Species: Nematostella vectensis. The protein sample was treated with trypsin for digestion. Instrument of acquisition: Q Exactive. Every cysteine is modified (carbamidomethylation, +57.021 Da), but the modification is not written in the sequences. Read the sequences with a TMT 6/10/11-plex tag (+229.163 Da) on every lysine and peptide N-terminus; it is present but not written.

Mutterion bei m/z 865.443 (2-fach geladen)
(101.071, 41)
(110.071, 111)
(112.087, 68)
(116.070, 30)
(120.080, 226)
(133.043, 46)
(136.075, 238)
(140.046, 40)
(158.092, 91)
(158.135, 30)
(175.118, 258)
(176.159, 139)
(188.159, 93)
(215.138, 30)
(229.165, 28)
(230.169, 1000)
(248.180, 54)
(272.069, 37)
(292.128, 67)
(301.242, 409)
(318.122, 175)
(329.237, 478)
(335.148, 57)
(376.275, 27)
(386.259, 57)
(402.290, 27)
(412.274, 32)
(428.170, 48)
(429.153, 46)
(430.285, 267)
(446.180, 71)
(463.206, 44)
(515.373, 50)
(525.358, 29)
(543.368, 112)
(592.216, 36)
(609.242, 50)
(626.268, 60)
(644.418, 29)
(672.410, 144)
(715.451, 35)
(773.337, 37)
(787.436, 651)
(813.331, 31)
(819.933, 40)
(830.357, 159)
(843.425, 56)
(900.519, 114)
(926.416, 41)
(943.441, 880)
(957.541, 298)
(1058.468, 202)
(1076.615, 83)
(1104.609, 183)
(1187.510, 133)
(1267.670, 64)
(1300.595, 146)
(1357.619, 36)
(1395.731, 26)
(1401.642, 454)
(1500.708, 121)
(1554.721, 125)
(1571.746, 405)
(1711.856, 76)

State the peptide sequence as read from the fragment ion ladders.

Since the precursor at m/z 865.443 has charge 2+, its neutral mass is 1728.871 Da.

Stepping through the y ions from the C-terminus, beginning from water plus a proton (19.018):
y1 175.118: +156.100 = R
y2 335.148: +160.030 = C(+57.02)
y3 463.206: +128.058 = Q
y4 626.268: +163.062 = Y
y5 773.337: +147.069 = F
y6 830.357: +57.020 = G
y7 943.441: +113.084 = L/I
y8 1058.468: +115.027 = D
y9 1187.510: +129.042 = E
y10 1300.595: +113.085 = L/I
y11 1401.642: +101.047 = T
Between the last y ion and the whole peptide (MH+): 328.24 = V with the terminal +229.16

b series, read from the N-terminus, beginning at a proton (1.007):
b1 329.237: +328.230 = V with the terminal +229.16
b2 430.285: +101.048 = T
b3 543.368: +113.083 = L/I
b4 672.410: +129.042 = E
b5 787.436: +115.026 = D
b6 900.519: +113.083 = L/I
b7 957.541: +57.022 = G
b8 1104.609: +147.068 = F
b9 1267.670: +163.061 = Y
b10 1395.731: +128.061 = Q
From the last b ion to the whole peptide (MH+ - H2O): 316.14 = possibly C(+57.02) + R (order not shown)

The matched peptide is VTLEDIGFYQCR, calculated mass 1728.871 Da. Telling L from I takes more than these masses.

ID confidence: very high
Peak annotations: 175.118 y1 | 335.148 y2 | 463.206 y3 | 626.268 y4 | 773.337 y5 | 830.357 y6 | 943.441 y7 | 1058.468 y8 | 1187.510 y9 | 1300.595 y10 | 1401.642 y11 | 329.237 b1 | 430.285 b2 | 543.368 b3 | 672.410 b4 | 787.436 b5 | 900.519 b6 | 957.541 b7 | 1104.609 b8 | 1267.670 b9 | 1395.731 b10 | 158.092 y1-NH3 | 318.122 y2-NH3 | 446.180 y3-NH3 | 609.242 y4-NH3 | 813.331 y6-NH3 | 926.416 y7-NH3 | 412.274 b2-H2O | 525.358 b3-H2O | 301.242 a1 | 402.290 a2 | 515.373 a3 | 644.418 a4 | 1076.615 a8 | 215.138 TL internal | 292.128 YQ internal | 101.071 immonium Q | 112.087 immonium R-NH3 | 120.080 immonium F | 133.043 immonium C(cam) | 136.075 immonium Y | 230.169 whole tag